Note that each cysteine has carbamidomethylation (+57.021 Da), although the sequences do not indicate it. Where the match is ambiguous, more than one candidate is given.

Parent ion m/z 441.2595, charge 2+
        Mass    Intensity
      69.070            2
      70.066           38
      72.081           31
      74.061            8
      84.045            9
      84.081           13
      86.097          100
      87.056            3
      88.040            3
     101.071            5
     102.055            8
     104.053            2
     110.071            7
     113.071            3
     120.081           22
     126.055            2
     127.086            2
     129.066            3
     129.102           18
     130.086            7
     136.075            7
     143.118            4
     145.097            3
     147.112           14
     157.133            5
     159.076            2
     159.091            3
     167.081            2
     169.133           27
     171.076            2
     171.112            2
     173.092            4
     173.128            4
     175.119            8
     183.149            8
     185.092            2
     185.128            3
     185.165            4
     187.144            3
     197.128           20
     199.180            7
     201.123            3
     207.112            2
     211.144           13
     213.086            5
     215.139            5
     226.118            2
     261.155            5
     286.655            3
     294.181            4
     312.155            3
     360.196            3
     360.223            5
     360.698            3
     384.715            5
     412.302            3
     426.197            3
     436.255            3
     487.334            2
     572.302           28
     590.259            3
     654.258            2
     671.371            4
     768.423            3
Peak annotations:
* 86.097 = immonium L/I
* 70.066 = immonium P
* 72.081 = immonium V
* 572.302 = y5
* 169.133 = int(PV-CO)
* 197.128 = int(PV)
* 129.102 = y1-H2O
* 147.112 = y1
* 84.081 = immonium K-NH3
* 211.144 = b2
* 183.149 = a2
* 130.086 = y1-NH3
* 360.223 = y3
* 384.715 = y7++
* 261.155 = y2
* 213.086 = int(PD)
* 671.371 = y6
* 294.181 = int(PVP)
* 312.155 = int(VPD)
* 88.040 = immonium D
* 87.056 = immonium N
* 286.655 = y5++
* 426.197 = int(PDVN)
* 768.423 = y7
* 185.092 = int(PD-CO)
Proposed sequence: LPVPDVNK (prob. 99%)
Mods: none
Calculated monoisotopic mass: 880.5018 Da
Share of listed intensity explained: 68%
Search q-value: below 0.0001
Source protein: Protein farnesyltransferase subunit beta (FNTB, A0A671WHK8)
Location: 427-434
Species: Sparus aurata
Measured neutral mass: 880.504 Da
Stretches of unproven order: P4-D5

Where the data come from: Material from Sparus aurata was analysed. Conditions of this sample: material: skin mucus; treatment: hypoxia. Protease: trypsin. Instrument for these spectra: Q Exactive.